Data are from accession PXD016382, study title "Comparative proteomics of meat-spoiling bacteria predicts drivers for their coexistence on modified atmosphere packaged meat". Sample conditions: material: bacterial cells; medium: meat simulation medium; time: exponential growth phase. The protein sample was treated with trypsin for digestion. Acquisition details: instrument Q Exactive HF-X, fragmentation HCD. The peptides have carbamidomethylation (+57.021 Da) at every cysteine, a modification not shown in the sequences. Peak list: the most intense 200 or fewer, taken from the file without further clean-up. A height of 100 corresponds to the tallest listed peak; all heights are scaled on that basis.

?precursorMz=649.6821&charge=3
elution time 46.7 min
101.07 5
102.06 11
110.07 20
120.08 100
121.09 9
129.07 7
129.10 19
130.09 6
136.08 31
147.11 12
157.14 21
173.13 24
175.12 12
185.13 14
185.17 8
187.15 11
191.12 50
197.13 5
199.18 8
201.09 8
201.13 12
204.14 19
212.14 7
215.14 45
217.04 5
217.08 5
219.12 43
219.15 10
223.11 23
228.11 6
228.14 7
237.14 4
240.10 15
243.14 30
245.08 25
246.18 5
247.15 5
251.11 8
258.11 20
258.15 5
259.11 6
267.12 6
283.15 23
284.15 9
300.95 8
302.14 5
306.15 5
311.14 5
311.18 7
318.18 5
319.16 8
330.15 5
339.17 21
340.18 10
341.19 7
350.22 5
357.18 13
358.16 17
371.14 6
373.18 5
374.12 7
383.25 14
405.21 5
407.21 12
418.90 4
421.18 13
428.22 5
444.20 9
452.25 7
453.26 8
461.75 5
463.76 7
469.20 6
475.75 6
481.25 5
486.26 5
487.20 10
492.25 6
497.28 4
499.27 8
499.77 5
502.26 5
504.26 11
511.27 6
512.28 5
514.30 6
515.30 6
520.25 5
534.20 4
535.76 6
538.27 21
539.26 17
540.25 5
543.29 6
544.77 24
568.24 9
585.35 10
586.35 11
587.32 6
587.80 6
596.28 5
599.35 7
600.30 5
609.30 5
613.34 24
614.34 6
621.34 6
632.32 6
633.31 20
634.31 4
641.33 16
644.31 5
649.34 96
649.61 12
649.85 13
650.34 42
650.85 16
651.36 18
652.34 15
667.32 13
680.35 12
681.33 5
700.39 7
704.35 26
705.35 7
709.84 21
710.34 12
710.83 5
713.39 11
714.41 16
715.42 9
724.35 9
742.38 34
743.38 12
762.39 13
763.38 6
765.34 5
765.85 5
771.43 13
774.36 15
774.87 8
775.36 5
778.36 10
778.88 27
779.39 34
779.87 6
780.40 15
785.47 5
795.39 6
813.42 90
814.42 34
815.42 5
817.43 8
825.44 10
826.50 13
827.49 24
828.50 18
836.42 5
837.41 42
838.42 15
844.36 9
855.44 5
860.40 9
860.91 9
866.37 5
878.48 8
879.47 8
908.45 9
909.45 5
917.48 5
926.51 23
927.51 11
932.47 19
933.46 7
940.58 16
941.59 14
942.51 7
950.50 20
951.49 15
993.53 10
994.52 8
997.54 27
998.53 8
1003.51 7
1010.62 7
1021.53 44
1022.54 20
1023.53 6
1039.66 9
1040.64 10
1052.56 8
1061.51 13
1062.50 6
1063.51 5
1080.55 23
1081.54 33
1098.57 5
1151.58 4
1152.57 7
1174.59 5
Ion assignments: Imm-E at 102.06; Imm-H at 110.07; y1-H2O at 129.10; y1-NH3 at 130.09; Imm-Y at 136.08; y1 at 147.11; a2 at 223.11; y2 at 246.18; b2 at 251.11; int AET at 302.14; int EDL at 358.16; int KED at 373.18; y3 at 383.25; y7²⁺ at 407.21; y8²⁺ at 463.76; b8²⁺ at 475.75; int KEDL at 486.26; y9²⁺ at 499.27; b9²⁺ at 511.27; b5 at 609.30; y5 at 613.34; y6 at 742.38; y6 iso1 at 743.38; y7 at 813.42; y7 iso1 at 814.42; y7 iso2 at 815.42; b7 at 837.41; b7 iso1 at 838.42; y8 at 926.51; y8 iso1 at 927.51; b8 at 950.50; y9 at 997.54; b9-H2O at 1003.51; b9 at 1021.53; b9 iso1 at 1022.54; b9 iso2 at 1023.53
Best match: SYTKEDLLAIAETEHVK (prob. 0.99)
Theoretical neutral mass: 1945.9997 Da
Precursor error: +12.7 ppm
Intensity explained: 25%
Backbone bonds with an ion: 11 of 16
From protein: Glutamine synthetase (glnA, A0A1D2LWE1)
Measured neutral mass: 1946.024 Da